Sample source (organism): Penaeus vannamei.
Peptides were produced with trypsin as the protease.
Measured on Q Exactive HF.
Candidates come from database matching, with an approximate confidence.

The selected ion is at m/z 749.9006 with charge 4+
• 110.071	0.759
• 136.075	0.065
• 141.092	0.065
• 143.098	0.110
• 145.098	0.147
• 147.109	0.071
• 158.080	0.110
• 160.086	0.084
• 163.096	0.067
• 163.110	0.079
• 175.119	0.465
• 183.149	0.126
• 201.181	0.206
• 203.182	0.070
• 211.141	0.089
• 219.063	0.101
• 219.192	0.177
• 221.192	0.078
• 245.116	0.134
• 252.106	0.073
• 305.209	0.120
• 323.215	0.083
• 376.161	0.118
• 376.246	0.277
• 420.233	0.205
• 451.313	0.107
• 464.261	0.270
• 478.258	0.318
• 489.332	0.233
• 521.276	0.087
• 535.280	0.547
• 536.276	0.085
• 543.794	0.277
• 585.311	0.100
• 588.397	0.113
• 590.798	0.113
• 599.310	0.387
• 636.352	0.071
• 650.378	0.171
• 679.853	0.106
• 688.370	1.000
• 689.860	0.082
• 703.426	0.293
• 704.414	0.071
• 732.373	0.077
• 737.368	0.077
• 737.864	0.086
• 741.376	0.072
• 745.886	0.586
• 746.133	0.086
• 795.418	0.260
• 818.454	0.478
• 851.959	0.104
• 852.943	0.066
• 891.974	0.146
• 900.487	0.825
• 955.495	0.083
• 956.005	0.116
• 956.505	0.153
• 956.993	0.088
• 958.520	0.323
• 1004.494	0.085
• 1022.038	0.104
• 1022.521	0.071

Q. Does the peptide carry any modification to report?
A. Yes, this peptide carries an iTRAQ 8-plex tag on the N-terminus and deamidation on N12.

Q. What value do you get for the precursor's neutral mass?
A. 2995.573 Da, calculated as (m/z − 1.00728) × 4.

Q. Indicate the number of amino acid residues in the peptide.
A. Its length is 23 residues.

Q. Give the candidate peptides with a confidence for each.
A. (+304.21)-ALVDDHNQPIVN(+0.98)NFRPPQPLNHR
Conf.: 0.95
Alternatives: n/a

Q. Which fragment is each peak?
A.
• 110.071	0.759 immonium H
• 136.075	0.065 n/a
• 141.092	0.065 n/a
• 143.098	0.110 n/a
• 145.098	0.147 n/a
• 147.109	0.071 n/a
• 158.080	0.110 n/a
• 160.086	0.084 n/a
• 163.096	0.067 n/a
• 163.110	0.079 n/a
• 175.119	0.465 y1
• 183.149	0.126 internal PI-28
• 201.181	0.206 n/a
• 203.182	0.070 n/a
• 211.141	0.089 internal PI
• 219.063	0.101 n/a
• 219.192	0.177 n/a
• 221.192	0.078 n/a
• 245.116	0.134 n/a
• 252.106	0.073 internal HN
• 305.209	0.120 n/a
• 323.215	0.083 n/a
• 376.161	0.118 n/a
• 376.246	0.277 b1
• 420.233	0.205 n/a
• 451.313	0.107 n/a
• 464.261	0.270 n/a
• 478.258	0.318 b6(2+)
• 489.332	0.233 b2
• 521.276	0.087 n/a
• 535.280	0.547 b7(2+)
• 536.276	0.085 n/a
• 543.794	0.277 n/a
• 585.311	0.100 n/a
• 588.397	0.113 b3
• 590.798	0.113 b8-17(2+)
• 599.310	0.387 b8(2+)
• 636.352	0.071 y5
• 650.378	0.171 n/a
• 679.853	0.106 y11-17(2+)
• 688.370	1.000 y11(2+)
• 689.860	0.082 n/a
• 703.426	0.293 b4
• 704.414	0.071 n/a
• 732.373	0.077 n/a
• 737.368	0.077 y12-17(2+)
• 737.864	0.086 y12-17(2+) 13C
• 741.376	0.072 n/a
• 745.886	0.586 y12(2+)
• 746.133	0.086 n/a
• 795.418	0.260 y13(2+)
• 818.454	0.478 b5
• 851.959	0.104 y14(2+)
• 852.943	0.066 n/a
• 891.974	0.146 y15-17(2+)
• 900.487	0.825 y15(2+)
• 955.495	0.083 n/a
• 956.005	0.116 y16-17(2+)
• 956.505	0.153 y16-17(2+) 13C
• 956.993	0.088 n/a
• 958.520	0.323 y8
• 1004.494	0.085 n/a
• 1022.038	0.104 n/a
• 1022.521	0.071 n/a

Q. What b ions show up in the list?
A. b1, b2, b3, b4, b5, b6, b7 and b8.

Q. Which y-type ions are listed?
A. y1, y5, y8, y11, y12, y13, y14 and y15.

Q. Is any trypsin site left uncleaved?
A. No missed sites.

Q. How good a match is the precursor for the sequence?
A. A theoretical m/z of 749.8994 puts the error at +1.7 ppm.